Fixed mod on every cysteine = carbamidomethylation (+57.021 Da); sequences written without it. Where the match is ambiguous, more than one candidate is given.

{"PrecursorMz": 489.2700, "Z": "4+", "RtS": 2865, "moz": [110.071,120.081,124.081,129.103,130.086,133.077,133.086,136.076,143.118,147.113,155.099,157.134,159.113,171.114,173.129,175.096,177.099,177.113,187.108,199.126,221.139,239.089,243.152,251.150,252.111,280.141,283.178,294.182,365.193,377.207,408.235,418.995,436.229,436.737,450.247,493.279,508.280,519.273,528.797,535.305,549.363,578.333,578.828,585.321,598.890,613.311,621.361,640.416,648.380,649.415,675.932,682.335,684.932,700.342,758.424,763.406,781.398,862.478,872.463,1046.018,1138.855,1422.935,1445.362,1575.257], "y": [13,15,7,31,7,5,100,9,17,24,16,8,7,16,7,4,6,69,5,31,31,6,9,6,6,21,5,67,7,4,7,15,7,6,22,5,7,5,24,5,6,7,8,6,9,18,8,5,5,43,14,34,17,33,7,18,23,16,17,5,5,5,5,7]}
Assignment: AAHLGYSVVAINHIVDFK
Chance of being right: 99%
Competing matches: -
Chemical formula: C91H140N24O24 | Calculated mass: 1953.0472 Da | Precursor error: +1.9 ppm | Backbone bonds with an ion: 13 of 17 | From protein: Ribonuclease P protein subunit p30 (RPP30, P78346) | Residues: 25-42 | Organism: Homo sapiens | Precursor neutral mass: 1953.051 Da | Stretches of unproven order: A1-H3, L4-G5, V15-D16
What each peak is: 110.07 imm. H; 120.08 imm. F; 129.10 y1-H2O; 130.09 y1-NH3; 136.08 imm. Y; 147.11 y1; 280.14 b3; 294.18 y2; 365.19 int. INH; 436.23 int. AINH; 436.74 y7++; 450.25 b5; 493.28 y8++; 508.28 y4; 528.80 y9++; 578.33 y10++; 613.31 b6; 621.36 y5; 682.34 b7-H2O; 700.34 b7; 758.42 y6; 781.40 b8-H2O; 872.46 y7

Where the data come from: Sample origin: Homo sapiens. The data were collected using HCD fragmentation.